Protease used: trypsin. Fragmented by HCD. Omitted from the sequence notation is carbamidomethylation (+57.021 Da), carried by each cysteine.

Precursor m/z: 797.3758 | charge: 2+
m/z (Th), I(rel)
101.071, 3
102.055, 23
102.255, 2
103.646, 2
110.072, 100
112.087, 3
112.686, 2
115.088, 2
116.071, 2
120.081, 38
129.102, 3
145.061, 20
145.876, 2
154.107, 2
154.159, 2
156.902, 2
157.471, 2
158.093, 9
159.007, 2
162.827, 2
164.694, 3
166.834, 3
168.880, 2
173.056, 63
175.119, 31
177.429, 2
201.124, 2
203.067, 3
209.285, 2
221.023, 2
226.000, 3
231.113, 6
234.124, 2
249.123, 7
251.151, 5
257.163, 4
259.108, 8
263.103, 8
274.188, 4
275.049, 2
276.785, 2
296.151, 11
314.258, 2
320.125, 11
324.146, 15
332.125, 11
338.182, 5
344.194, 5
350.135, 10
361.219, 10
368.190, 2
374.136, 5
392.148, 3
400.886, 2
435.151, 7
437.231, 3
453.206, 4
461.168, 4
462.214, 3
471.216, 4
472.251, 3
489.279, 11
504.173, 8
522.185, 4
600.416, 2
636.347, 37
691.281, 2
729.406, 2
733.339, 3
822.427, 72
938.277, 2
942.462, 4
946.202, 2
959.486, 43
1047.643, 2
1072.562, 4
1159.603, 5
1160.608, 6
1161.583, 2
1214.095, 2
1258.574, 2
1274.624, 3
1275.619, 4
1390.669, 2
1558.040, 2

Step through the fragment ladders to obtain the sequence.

The 2+ precursor at m/z 797.3758 corresponds to a neutral mass of 1592.737 Da.

Reading from the C-terminal end, the y series starts at water plus a proton (19.018):
y1 175.119: +156.101 = R
y2 274.188: +99.069 = V
y3 361.219: +87.031 = S
y4 489.279: +128.060 = Q
y5 636.347: +147.068 = F
y6 822.427: +186.080 = W
y7 959.486: +137.059 = H
y8 1072.562: +113.076 = L/I
y9 1159.603: +87.041 = S
y10 1274.624: +115.021 = D
What is left from the last y ion to MH+: 319.12 = residues not identified by this step

b-ion series, N-terminus onward, starting at 1.007 (a proton):
b? 173.056: +172.049 = a gap that fits D + G (order open)
b? 320.125: +147.069 = F
b? 435.151: +115.026 = D
b? 522.185: +87.034 = S

From these steps alone: {172.049}FDSLHWFQSVR. L = Leu or Ile.

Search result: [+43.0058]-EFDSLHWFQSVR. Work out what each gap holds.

172.049 = [+43.0058]-E (calculated 172.048)
The whole peptide comes to 1592.737 Da, against 1592.737 measured.

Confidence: secure
Fragment annotation: 175.119 -> y1+; 274.188 -> y2+; 361.219 -> y3+; 489.279 -> y4+; 636.347 -> y5+; 822.427 -> y6+; 959.486 -> y7+; 1072.562 -> y8+; 1159.603 -> y9+; 1274.624 -> y10+; 173.056 -> b1+; 320.125 -> b2+; 435.151 -> b3+; 522.185 -> b4+; 158.093 -> y1-NH3+; 257.163 -> y2-NH3+; 344.194 -> y3-NH3+; 472.251 -> y4-NH3+; 942.462 -> y7-NH3+; 504.173 -> b4-H2O+; 145.061 -> a1+; 201.124 -> internal-SL; 203.067 -> internal-DS; 251.151 -> internal-LH; 263.103 -> internal-FD; 296.151 -> internal-HW-CO; 324.146 -> internal-HW; 332.125 -> internal-FDS-H2O; 338.182 -> internal-SLH; 350.135 -> internal-FDS; 437.231 -> internal-LHW; 453.206 -> internal-DSLH; 462.214 -> internal-WFQ; 471.216 -> internal-HWF; 101.071 -> Imm-Q; 102.055 -> Imm-E; 110.072 -> Imm-H; 112.087 -> Imm-R-NH3; 120.081 -> Imm-F; 1160.608 -> y9+ M+1; 1275.619 -> y10+ M+1